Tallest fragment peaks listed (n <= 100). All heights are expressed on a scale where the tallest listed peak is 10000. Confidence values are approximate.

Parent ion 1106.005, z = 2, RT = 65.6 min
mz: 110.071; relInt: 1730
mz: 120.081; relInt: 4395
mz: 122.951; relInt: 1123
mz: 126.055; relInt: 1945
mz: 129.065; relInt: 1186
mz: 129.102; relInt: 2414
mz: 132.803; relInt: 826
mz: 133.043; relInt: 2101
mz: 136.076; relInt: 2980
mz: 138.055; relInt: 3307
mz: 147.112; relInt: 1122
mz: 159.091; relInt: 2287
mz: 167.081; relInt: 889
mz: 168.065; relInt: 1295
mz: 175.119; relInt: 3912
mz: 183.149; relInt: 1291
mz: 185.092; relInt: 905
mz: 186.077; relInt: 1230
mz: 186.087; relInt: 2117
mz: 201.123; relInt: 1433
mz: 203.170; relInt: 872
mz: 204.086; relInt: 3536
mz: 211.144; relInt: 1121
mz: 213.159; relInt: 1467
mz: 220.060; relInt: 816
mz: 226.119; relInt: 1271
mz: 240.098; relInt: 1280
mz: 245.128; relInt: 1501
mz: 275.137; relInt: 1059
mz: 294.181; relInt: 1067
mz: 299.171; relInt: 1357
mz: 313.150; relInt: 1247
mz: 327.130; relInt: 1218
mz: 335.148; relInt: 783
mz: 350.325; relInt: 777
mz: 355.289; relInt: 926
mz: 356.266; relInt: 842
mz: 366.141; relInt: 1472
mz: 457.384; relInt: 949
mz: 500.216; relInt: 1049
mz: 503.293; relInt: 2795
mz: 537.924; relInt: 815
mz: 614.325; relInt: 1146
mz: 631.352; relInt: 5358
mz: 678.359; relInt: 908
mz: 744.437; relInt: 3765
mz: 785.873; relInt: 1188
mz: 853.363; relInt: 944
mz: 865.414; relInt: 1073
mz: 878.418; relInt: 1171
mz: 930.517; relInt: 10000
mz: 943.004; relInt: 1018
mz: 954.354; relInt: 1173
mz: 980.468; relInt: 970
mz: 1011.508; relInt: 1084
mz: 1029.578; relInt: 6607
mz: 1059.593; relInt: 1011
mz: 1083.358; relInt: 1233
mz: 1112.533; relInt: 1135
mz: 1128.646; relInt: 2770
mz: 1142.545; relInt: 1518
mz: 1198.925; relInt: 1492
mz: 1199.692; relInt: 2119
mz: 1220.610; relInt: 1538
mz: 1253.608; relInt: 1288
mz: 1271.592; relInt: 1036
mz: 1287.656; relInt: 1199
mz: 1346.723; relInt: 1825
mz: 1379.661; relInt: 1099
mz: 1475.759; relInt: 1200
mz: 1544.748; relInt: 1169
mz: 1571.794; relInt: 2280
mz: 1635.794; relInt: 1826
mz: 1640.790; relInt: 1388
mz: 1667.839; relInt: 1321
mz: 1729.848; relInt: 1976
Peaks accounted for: y(1) +R (175.119), y(4) +SQL (503.293), y(5) +Q (631.352), y(6) +I (744.437), y(7) +W (930.517), y(8) +V (1029.578), y(9) +V (1128.646), y(10) +A (1199.692), y(11) +M(+15.99) (1346.723), y(12) +E (1475.759), y(13) +C(+57.02) (1635.794), b(10) (1083.358), y(5)-NH3 (614.325), y(13)-CH4SO (1571.794), b(3)-H2O (240.098), imm(C(cam)) (133.043), imm(W) (159.091)
Possible identities:
* DAAC(+57.02)SAC(+57.02)EM(+15.99)AVVWIQSQLR (99%)
Share of listed intensity explained: 39%
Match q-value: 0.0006
Residues the ladder does not order: D1-A6, S16-L18

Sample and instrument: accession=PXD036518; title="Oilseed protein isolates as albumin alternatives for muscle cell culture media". Conditions of this sample: organism: Brassica napus; material: rapeseed protein isolate; extract: alkaline extraction, acid precipitation, soluble at pH 7.2, ultrafiltration 3 kDa. The peptides result from digestion with trypsin. Fragmentation: HCD; instrument: Orbitrap Exploris 480.